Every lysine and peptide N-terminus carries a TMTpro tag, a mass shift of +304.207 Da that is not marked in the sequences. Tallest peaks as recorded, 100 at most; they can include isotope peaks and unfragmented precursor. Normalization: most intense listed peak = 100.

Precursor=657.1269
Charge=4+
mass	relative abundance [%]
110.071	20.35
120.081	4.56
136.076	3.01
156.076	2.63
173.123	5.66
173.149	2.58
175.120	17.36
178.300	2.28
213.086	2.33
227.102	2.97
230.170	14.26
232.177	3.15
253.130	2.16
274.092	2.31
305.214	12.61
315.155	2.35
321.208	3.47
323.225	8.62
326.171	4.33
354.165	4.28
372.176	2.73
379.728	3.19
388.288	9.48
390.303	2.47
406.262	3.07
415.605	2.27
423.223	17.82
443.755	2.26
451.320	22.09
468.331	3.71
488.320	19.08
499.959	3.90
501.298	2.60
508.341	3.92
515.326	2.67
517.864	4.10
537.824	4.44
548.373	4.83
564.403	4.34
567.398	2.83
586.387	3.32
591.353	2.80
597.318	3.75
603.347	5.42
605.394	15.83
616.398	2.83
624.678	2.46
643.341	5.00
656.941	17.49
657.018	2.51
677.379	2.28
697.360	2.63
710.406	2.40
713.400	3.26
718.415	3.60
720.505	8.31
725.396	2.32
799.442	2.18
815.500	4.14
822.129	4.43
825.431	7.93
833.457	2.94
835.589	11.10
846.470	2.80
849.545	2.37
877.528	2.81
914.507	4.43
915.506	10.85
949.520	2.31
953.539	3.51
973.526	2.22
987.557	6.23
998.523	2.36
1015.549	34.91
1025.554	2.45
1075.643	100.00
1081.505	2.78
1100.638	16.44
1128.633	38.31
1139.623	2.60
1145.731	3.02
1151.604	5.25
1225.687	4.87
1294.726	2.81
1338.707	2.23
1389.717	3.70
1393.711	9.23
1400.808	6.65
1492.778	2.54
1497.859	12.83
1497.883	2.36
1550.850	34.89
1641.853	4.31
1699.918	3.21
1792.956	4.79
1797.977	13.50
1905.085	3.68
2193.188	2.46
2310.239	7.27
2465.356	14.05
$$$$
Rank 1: RAPEQELPPLDPEEIRK
Assignment confidence: confident
Competing matches: none found
Modified residues: only the fixed ones
Chemical formula: C104[13C]14H195N27[15N]4O35
Bonds covered: 10 of 16
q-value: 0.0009
Species: Mus musculus
Precursor neutral mass: 2624.478 Da
Identified fragments: tag ion 305.214 | int(PLD) 326.171 | int(EEI-H2O) 354.165 | int(EEI) 372.176 | b4++ 379.728 | int(PPLD) 423.223 | b5++ 443.755 | y1 451.320 | y10+++ 499.959 | b2-NH3 515.326 | b10++ 718.415 | y3 720.505 | y4 849.545 | a6 987.557 | b6-NH3 998.523 | b6 1015.549 | y6 1075.643 | a7 1100.638 | b7 1128.633 | b8 1225.687 | y9 1400.808 | y10 1497.859 | b11 1550.850

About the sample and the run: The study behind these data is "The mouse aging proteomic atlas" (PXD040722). Derived from Mus musculus. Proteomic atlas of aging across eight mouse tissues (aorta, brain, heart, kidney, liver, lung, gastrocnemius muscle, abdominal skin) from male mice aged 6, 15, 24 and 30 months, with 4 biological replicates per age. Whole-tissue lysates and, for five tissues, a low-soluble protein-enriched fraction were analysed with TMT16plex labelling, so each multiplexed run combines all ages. Conditions of this sample: strain: C57BL/6J; genotype: wild type; mixed in run: ages 6, 15, 24 and 30 months. Digestion protease: trypsin. Data were collected on Orbitrap Fusion Lumos.